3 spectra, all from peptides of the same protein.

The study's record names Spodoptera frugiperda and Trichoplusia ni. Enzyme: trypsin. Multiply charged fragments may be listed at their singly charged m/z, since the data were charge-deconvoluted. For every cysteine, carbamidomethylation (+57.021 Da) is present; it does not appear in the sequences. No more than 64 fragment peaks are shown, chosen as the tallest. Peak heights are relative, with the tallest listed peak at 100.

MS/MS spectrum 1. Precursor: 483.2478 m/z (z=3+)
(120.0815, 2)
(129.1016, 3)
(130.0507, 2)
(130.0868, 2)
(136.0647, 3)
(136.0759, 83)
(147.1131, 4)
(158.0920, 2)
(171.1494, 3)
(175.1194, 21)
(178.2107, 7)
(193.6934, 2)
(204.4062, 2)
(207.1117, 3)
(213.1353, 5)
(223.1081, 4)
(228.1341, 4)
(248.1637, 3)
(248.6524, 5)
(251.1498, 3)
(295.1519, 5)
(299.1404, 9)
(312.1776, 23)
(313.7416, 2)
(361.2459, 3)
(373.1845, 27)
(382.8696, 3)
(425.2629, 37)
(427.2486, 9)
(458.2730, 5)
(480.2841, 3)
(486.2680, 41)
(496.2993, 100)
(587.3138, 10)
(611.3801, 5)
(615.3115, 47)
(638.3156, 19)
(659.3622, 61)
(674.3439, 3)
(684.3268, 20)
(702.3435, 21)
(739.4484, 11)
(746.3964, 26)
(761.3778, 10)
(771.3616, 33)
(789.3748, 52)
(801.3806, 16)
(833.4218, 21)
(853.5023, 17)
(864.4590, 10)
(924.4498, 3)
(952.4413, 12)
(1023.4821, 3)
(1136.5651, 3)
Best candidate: RSELESSYALHR [0.99]
Identified fragments:
175.1194	y1
312.1776	y2
425.2629	y3
213.1353	y3++
496.2993	y4
248.6524	y4++
659.3622	y5
746.3964	y6
833.4218	y7
373.1845	b3
486.2680	b4
615.3115	b5
702.3435	b6
789.3748	b7
952.4413	b8
1023.4821	b9
1136.5651	b10
158.0920	y1-NH3
295.1519	y2-NH3
684.3268	b6-H2O
771.3616	b7-H2O
458.2730	a4
587.3138	a5
674.3439	a6
761.3778	a7
924.4498	a8
251.1498	internal LH
136.0759	Imm-Y

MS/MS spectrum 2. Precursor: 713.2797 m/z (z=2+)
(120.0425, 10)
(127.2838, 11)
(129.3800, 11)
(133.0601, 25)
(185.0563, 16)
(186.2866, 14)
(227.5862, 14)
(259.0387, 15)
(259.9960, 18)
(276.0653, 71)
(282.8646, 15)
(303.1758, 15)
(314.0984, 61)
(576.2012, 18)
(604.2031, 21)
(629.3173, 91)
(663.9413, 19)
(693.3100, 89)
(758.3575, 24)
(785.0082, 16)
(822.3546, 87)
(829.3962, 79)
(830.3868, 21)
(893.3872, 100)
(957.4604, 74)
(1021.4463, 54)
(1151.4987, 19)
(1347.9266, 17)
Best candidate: DCEQAEGWM[Oxidation]GAR [0.99]
Identified fragments:
303.1758	y3
693.3100	y6
822.3546	y7
893.3872	y8
1021.4463	y9
276.0653	b2
604.2031	b5
758.3575	y7-CH4SO
829.3962	y8-CH4SO
576.2012	a5

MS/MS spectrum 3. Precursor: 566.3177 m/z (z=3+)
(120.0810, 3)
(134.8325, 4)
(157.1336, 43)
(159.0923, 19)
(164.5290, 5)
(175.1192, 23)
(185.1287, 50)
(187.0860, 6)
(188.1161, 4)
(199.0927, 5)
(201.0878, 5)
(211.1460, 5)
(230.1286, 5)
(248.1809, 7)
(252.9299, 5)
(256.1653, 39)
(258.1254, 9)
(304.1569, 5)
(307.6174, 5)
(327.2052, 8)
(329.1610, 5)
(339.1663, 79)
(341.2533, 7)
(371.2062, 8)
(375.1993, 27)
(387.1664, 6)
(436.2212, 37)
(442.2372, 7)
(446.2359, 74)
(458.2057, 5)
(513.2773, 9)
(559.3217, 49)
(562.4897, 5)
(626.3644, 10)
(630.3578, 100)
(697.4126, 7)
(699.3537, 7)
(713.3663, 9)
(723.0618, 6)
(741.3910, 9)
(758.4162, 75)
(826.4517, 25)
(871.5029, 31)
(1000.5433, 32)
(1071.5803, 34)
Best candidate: ALALAWAELQALAAER [0.99]
Identified fragments:
175.1192	y1
375.1993	y3
446.2359	y4
559.3217	y5
630.3578	y6
758.4162	y7
871.5029	y8
1000.5433	y9
1071.5803	y10
185.1287	b2
256.1653	b3
626.3644	b6
826.4517	b8
741.3910	y7-NH3
157.1336	a2
201.0878	internal AE
230.1286	internal AW-CO
258.1254	internal AW
327.2052	internal ALAA
329.1610	internal AWA
371.2062	internal LAW
387.1664	internal WAE
458.2057	internal AWAE
159.0923	Imm-W

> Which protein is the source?
Spectrin alpha chain isoform X1 (LOC113494614, A0A7E5VKL6, Trichoplusia ni).